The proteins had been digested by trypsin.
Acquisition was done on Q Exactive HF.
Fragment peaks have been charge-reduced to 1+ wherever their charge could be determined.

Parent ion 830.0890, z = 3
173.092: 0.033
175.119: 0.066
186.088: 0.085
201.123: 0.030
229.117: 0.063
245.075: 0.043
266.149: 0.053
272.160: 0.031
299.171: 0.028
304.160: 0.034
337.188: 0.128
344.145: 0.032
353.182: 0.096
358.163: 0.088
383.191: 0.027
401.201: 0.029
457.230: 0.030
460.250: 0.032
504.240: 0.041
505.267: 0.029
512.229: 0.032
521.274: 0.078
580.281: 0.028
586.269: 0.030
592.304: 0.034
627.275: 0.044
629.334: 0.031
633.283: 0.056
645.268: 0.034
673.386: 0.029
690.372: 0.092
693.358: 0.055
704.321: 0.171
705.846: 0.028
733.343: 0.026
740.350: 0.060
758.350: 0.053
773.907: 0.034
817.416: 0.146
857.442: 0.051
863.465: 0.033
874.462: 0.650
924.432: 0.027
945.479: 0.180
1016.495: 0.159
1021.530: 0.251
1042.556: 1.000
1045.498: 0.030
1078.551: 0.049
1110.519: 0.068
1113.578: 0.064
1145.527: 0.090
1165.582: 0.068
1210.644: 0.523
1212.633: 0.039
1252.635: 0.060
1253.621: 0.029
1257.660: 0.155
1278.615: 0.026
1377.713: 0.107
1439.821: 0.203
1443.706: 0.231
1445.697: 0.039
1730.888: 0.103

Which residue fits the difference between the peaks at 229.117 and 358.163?
The two peaks differ by 129.046; this matches glutamate (E), residue mass 129.043.

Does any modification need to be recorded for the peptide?
The answer is no.

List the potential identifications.
IDEVETAPSPAPAPAPAPSTQNSIK
Confidence in the match: near certain

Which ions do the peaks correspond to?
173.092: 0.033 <internal TA>
175.119: 0.066 <?>
186.088: 0.085 <?>
201.123: 0.030 <a2>
229.117: 0.063 <b2>
245.075: 0.043 <internal DE>
266.149: 0.053 <internal PAP>
272.160: 0.031 <?>
299.171: 0.028 <?>
304.160: 0.034 <?>
337.188: 0.128 <internal PAPA>
344.145: 0.032 <internal DEV>
353.182: 0.096 <internal APSP>
358.163: 0.088 <b3>
383.191: 0.027 <?>
401.201: 0.029 <internal VETA>
457.230: 0.030 <b4>
460.250: 0.032 <?>
504.240: 0.041 <?>
505.267: 0.029 <?>
512.229: 0.032 <?>
521.274: 0.078 <?>
580.281: 0.028 <?>
586.269: 0.030 <b5>
592.304: 0.034 <?>
627.275: 0.044 <?>
629.334: 0.031 <?>
633.283: 0.056 <?>
645.268: 0.034 <?>
673.386: 0.029 <?>
690.372: 0.092 <y6>
693.358: 0.055 <?>
704.321: 0.171 <?>
705.846: 0.028 <?>
733.343: 0.026 <?>
740.350: 0.060 <b7-H2O>
758.350: 0.053 <b7>
773.907: 0.034 <y16++>
817.416: 0.146 <y17++>
857.442: 0.051 <y8-NH3>
863.465: 0.033 <?>
874.462: 0.650 <y8>
924.432: 0.027 <b9-H2O>
945.479: 0.180 <y9>
1016.495: 0.159 <y21++>
1021.530: 0.251 <?>
1042.556: 1.000 <y10>
1045.498: 0.030 <?>
1078.551: 0.049 <?>
1110.519: 0.068 <b11>
1113.578: 0.064 <y11>
1145.527: 0.090 <?>
1165.582: 0.068 <?>
1210.644: 0.523 <y12>
1212.633: 0.039 <?>
1252.635: 0.060 <?>
1253.621: 0.029 <?>
1257.660: 0.155 <?>
1278.615: 0.026 <b13>
1377.713: 0.107 <?>
1439.821: 0.203 <?>
1443.706: 0.231 <?>
1445.697: 0.039 <?>
1730.888: 0.103 <y18>

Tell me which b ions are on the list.
b2, b3, b4, b5, b7, b11 and b13.

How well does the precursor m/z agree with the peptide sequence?
The expected m/z is 830.0904, making the error -1.7 ppm.

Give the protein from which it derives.
CD2-associated protein (cd2ap, F1R1N9), residues 538 to 562.